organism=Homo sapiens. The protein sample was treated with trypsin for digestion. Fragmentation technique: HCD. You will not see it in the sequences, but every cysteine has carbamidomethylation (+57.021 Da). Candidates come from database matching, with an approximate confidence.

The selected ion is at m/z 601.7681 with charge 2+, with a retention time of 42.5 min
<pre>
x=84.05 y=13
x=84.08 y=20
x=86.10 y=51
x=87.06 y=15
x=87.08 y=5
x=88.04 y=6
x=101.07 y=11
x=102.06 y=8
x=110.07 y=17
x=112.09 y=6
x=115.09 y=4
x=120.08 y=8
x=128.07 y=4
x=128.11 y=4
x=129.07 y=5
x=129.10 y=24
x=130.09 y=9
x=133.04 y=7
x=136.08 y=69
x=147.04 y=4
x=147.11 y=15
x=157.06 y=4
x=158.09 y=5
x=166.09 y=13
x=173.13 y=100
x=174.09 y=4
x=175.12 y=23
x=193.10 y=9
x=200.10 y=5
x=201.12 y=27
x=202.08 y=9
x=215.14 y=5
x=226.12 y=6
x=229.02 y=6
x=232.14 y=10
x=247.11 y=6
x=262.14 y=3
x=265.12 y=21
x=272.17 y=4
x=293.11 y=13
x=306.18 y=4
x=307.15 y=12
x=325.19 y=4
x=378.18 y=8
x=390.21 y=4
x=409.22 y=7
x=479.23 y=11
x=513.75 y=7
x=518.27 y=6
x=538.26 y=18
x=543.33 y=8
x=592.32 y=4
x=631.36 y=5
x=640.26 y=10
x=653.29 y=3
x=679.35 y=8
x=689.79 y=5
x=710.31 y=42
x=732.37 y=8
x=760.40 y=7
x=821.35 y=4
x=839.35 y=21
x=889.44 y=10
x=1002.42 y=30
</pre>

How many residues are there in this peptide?
10 amino acid residues.

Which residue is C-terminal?
Arginine, i.e. R.

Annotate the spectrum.
173.13 a2; 136.08 Y immonium; 86.10 L/I immonium; 710.31 y6; 1002.42 y8; 201.12 b2; 175.12 y1; 839.35 y7; 265.12 int. YE-CO; 538.26 y4; 84.05 E-H2O immonium; 293.11 int. YE; 120.08 F immonium; 102.06 E immonium; 409.22 y3; 112.09 R-NH3 immonium; 88.04 D immonium; 158.09 y1-NH3; 821.35 y7-H2O; 653.29 y5

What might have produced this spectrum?
SIYEGDESFR
P(correct): 0.99

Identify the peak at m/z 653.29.
Peak at m/z 653.29, assigned y5: the last 5 residues (DESFR), charge 1+.